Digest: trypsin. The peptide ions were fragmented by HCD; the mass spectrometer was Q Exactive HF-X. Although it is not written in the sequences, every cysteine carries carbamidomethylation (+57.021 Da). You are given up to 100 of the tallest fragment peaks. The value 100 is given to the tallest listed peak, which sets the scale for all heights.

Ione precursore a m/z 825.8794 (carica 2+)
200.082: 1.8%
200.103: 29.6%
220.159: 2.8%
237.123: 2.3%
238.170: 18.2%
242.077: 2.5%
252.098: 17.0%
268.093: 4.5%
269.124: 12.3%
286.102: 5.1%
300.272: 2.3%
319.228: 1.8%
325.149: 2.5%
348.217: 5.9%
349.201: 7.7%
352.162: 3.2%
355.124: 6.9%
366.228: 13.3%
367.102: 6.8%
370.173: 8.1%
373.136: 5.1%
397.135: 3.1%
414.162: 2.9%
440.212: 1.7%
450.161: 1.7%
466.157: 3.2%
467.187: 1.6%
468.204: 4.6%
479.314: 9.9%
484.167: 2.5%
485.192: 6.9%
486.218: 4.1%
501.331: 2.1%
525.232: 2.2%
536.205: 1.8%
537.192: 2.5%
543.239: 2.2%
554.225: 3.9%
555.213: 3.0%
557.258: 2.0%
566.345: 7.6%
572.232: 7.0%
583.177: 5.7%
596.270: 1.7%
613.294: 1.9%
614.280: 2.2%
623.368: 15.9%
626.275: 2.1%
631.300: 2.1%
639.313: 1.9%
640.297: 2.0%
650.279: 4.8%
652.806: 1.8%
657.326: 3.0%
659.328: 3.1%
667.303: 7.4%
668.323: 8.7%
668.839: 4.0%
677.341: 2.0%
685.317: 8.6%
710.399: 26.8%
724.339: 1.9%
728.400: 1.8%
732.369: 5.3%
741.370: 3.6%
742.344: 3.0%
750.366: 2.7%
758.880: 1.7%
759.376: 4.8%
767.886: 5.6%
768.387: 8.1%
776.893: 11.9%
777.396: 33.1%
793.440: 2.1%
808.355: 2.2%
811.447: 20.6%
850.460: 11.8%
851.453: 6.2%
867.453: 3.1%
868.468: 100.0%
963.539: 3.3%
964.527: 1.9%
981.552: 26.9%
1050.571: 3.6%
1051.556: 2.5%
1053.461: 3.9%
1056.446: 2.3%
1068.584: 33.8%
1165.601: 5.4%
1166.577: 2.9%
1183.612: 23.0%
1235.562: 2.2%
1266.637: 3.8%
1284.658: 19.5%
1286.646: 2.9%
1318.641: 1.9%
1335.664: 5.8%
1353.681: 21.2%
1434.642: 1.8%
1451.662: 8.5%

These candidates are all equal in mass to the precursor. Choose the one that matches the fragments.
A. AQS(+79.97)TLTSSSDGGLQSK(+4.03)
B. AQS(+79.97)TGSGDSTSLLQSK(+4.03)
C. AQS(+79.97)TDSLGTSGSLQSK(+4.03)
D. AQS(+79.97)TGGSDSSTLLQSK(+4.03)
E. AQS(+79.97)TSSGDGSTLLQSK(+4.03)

AQS(+79.97)TDSLGTSGSLQSK(+4.03), labeled C. A count of matched b and y ions gives 8 for A, 8 for B, 16 for C, 8 for D and 8 for E.

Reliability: very strong, 99%
Peak assignments: b2 at 200.103, y2-H2O at 220.159, y2 at 238.170, b3-H3PO4 at 269.124, y3-H2O at 348.217, y3-NH3 at 349.201, y3 at 366.228, b3 at 367.102, b4-H3PO4 at 370.173, y4 at 479.314, y5 at 566.345, b6-H3PO4 at 572.232, b5 at 583.177, y6 at 623.368, y14-H3PO4²⁺ at 677.341, b7-H3PO4 at 685.317, y7 at 710.399, y15-H3PO4²⁺ at 741.370, b8-H3PO4 at 742.344, p-H3PO4²⁺ at 776.893, y8-H2O at 793.440, y8 at 811.447, y9-H2O at 850.460, y9 at 868.468, y10-H2O at 963.539, y10-NH3 at 964.527, y10 at 981.552, y11-H2O at 1050.571, y11-NH3 at 1051.556, y11 at 1068.584, y12-H2O at 1165.601, y12-NH3 at 1166.577, y12 at 1183.612, y13-H2O at 1266.637, y13 at 1284.658, y14-H3PO4 at 1353.681, y14-NH3 at 1434.642, y14 at 1451.662